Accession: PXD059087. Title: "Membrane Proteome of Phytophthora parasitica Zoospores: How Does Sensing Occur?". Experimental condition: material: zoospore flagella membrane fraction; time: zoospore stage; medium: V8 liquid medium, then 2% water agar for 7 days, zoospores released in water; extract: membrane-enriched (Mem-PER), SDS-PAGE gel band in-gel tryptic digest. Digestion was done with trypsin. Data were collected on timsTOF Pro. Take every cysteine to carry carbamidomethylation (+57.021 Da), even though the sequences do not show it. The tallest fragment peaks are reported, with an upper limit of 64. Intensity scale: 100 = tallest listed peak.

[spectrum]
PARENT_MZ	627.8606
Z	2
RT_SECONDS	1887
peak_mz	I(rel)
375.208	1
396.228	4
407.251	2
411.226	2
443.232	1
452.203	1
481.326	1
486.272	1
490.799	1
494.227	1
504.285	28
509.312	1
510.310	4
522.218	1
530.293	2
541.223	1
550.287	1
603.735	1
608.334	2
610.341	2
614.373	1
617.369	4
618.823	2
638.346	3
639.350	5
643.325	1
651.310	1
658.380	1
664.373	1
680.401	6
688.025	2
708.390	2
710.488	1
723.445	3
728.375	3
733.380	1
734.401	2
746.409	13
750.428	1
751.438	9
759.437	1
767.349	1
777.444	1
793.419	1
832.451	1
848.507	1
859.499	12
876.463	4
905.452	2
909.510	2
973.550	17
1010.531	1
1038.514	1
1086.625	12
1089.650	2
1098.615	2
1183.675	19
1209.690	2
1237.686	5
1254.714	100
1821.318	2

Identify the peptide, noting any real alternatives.
APLNLEIPPYK
Estimated confidence: 0.99

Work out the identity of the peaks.
504.285: y4, 617.369: y5 +I, 746.409: y6 +E, 859.499: y7 +L, 973.550: y8 +N, 1086.625: y9 +L, 1183.675: y10 +P, 396.228: b4, 509.312: b5 +L, 638.346: b6 +E, 751.438: b7 +I, 486.272: y4-H2O, 734.401: b7-NH3, 723.445: a7, 1254.714: precursor, 680.401: int(PLNLEI)